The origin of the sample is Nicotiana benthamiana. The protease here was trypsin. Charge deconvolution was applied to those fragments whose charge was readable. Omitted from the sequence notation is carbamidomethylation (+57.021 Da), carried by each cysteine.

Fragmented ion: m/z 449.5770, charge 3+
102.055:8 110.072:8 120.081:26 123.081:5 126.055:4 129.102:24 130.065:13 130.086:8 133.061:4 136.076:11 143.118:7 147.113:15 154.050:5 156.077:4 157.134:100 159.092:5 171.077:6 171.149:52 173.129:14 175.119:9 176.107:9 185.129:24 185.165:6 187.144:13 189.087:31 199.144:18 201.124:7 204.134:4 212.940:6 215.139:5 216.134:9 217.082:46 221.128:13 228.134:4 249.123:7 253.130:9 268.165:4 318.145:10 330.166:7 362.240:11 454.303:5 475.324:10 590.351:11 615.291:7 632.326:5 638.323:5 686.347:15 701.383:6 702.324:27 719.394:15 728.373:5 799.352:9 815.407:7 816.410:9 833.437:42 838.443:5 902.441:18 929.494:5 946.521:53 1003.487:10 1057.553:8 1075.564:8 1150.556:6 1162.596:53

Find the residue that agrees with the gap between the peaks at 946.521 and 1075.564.
The spacing comes out at 129.043. That corresponds to glutamate (E), residue mass 129.043.

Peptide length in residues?
A total of 12 residues.

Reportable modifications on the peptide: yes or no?
Negative.

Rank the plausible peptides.
ALSELNEDLSKK, 99%

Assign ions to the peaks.
157.13 (a2), 946.52 (y8), 1162.60 (y10), 217.08 (int. SE), 833.44 (y7), 189.09 (int. SE-CO), 185.13 (b2), 129.10 (y1-H2O), 147.11 (y1), 719.39 (y6), 173.13 (int. LS-CO), 590.35 (y5), 362.24 (y3), 475.32 (y4), 816.41 (y7-NH3), 216.13 (int. SK), 130.09 (y1-NH3), 102.06 (imm(E)), 1057.55 (y9-H2O), 1075.56 (y9), 201.12 (int. LS), 330.17 (int. LSE), 701.38 (y6-H2O), 929.49 (y8-NH3), 228.13 (int. LN)

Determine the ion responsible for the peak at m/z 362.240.
m/z 362.240 corresponds to y3, i.e. the last 3 residues (SKK), charge 1+.